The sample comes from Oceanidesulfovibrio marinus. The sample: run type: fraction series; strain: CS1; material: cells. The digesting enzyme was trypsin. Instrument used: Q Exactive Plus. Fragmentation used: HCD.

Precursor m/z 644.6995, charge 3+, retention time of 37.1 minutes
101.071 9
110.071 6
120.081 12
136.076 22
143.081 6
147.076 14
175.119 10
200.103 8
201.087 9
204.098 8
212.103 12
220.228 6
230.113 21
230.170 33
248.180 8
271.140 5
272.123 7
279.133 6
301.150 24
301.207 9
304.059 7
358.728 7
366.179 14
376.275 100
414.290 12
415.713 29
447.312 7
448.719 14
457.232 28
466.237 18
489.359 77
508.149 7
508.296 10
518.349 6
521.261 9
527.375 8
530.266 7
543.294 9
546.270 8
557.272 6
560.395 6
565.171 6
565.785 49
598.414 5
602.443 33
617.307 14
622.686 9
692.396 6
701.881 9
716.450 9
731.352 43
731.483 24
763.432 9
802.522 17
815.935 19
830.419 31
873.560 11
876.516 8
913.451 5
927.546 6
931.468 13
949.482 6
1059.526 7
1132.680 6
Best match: (+229.16)-SDNANVTQAAELIK(+229.16)
Reliability: 0.99
Modified residues: a TMT 6/10/11-plex tag on the N-terminus and a TMT 6/10/11-plex tag on K14
Mass error: +1.9 ppm
Bond coverage: 11 of 13
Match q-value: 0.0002
Observed mass: 1931.077 Da
Order taken from the database: S1-N3
Matched peaks: 101.071 -> Imm-Q; 230.170 -> cleaved tag; 271.140 -> internal QAA; 272.123 -> internal AAE; 301.150 -> internal TQA; 376.275 -> y1; 489.359 -> y2; 546.270 -> b3; 602.443 -> y3; 617.307 -> b4; 731.352 -> b5; 731.483 -> y4; 802.522 -> y5; 830.419 -> b6; 873.560 -> y6; 913.451 -> b7-H2O; 931.468 -> b7; 1059.526 -> b8
Looks chimeric with: (+229.16)-AIIAAMNK(+229.16)/2 at m/z 645.40, with 414.290 -> b2; 527.375 -> b3; 598.414 -> b4; 692.396 -> y4; 763.432 -> y5; 876.516 -> y6